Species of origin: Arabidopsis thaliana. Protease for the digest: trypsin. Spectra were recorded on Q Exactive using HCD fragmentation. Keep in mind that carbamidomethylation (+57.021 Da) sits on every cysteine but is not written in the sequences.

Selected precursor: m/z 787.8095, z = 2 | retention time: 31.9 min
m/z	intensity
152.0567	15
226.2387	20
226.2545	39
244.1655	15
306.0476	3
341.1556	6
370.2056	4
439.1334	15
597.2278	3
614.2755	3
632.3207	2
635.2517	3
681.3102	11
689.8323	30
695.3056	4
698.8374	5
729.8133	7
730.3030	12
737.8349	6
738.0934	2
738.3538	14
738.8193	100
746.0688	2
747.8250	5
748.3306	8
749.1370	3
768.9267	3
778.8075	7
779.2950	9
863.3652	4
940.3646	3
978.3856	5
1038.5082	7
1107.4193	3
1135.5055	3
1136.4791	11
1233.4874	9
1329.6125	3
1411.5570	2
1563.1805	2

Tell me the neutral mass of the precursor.
A neutral mass of 1573.604 Da follows from (m/z − 1.00728) × 2.

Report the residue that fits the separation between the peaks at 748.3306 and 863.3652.
The gap amounts to 115.0346; the matching residue is aspartate (D) at residue mass 115.0269.

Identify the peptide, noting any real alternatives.
1) DRS(ph)PVLDDEGS(ph)PK (99%)

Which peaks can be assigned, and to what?
y2 (244.17); b3-H3PO4 (341.16); y4-H3PO4 (370.21); b3 (439.13); y5 (597.23); y6-H3PO4 (614.28); b5 (635.25); y12-H3PO4 2+ (681.31); y12 2+ (730.30); p-H3PO4 2+ (738.82); b6 (748.33); p-H2O 2+ (778.81); p-NH3 2+ (779.30); b7 (863.37); y8 (940.36); b8 (978.39); y10-H3PO4 (1038.51); b9 (1107.42); y10 (1136.48); b11-H3PO4 (1233.49)

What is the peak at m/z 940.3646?
That's y8 at m/z 940.3646, in other words the last 8 residues (LDDEGSPK), charge 1+.

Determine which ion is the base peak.
The signal at m/z 738.8193 corresponds to p-H3PO4 2+, namely the whole peptide after loss of phosphoric acid.

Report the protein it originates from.
Serine/arginine-rich splicing factor RS2Z33 (RS2Z33, Q8VYA5), residues 209 to 221 (not unique: other genes encoding it, 2).